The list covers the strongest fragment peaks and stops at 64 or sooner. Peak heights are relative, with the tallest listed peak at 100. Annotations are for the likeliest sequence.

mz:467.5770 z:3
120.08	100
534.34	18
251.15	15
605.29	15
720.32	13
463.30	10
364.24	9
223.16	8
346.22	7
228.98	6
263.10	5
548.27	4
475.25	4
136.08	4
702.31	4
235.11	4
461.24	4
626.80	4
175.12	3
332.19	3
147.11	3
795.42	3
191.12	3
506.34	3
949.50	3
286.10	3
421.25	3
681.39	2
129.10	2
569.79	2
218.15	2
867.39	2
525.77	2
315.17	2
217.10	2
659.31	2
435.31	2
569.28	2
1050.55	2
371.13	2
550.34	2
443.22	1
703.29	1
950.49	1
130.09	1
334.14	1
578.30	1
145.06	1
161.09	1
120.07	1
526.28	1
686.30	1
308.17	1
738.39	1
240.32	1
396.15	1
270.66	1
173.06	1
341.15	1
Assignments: [(147.11, "y1 +K"), (218.15, "y2 +A"), (332.19, "y3 +N"), (461.24, "y4 +E"), (548.27, "y5 +S"), (605.29, "y6 +G"), (720.32, "y7 +D"), (867.39, "y8 +F"), (251.15, "b2 +HI"), (364.24, "b3 +L"), (463.30, "b4 +V"), (534.34, "b5 +A"), (129.10, "y1-H2O"), (130.09, "y1-NH3"), (315.17, "y3-NH3"), (443.22, "y4-H2O"), (702.31, "y7-H2O"), (703.29, "y7-NH3"), (346.22, "b3-H2O"), (223.16, "a2"), (506.34, "a5"), (145.06, "int(GS)"), (173.06, "int(DG)"), (235.11, "int(FD-CO)"), (263.10, "int(FD)"), (334.14, "int(AFD)"), (120.08, "imm(F)")]
Suggested sequence: HILVAFDGSENAK
ID confidence: 0.99
PTMs: none
Chemical formula: C62H97N17O20
Precursor mass error: -0.3 ppm
Matched intensity: 78%
Backbone bonds with an ion: 11 of 12
Order taken from the database: H1-I2

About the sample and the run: The sample: organism: Metallosphaera javensis and Candidatus Micrarchaeota ARM-1; material: whole cells; treatment: co-culture with symbiont ARM-1. Proteins were digested with trypsin. Acquired on Orbitrap Exploris 480 with HCD.